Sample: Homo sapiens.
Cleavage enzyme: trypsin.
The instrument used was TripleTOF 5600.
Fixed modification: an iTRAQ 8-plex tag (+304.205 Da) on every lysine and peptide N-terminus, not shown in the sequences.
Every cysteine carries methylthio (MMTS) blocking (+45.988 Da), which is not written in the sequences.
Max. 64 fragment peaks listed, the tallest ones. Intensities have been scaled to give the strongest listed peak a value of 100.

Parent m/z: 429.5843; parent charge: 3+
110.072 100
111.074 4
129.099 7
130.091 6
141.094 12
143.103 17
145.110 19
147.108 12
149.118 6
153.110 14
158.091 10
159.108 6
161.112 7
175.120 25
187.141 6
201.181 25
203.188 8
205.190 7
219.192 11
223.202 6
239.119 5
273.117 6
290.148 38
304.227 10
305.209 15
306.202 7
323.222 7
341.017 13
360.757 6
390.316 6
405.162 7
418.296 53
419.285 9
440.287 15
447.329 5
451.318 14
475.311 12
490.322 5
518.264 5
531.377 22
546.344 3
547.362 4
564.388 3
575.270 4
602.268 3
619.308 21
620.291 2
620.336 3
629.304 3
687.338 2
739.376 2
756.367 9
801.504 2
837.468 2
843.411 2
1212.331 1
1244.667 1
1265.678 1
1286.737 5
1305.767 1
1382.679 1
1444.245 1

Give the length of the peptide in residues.
Number of residues: 8.

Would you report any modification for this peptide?
Negative.

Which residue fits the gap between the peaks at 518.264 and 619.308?
The gap equals 101.044 and corresponds to threonine (T), which has a residue mass of 101.048.

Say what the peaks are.
175.120: y1 +R
290.148: y2 +D
518.264: y4 +LD
619.308: y5 +T
756.367: y6 +H
418.296: b1 +L
531.377: b2 +I
158.091: y1-NH3
273.117: y2-NH3
1286.737: precursor
110.072: immonium H
111.074: immonium H M+1

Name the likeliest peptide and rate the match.
LIHTLDDR
Confidence in the match: 0.99

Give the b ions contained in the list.
b1 and b2.

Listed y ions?
y1, y2, y4, y5 and y6.

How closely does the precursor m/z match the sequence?
The calculated m/z comes out at 429.5838, for an error of +1.1 ppm.

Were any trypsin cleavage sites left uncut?
There are none.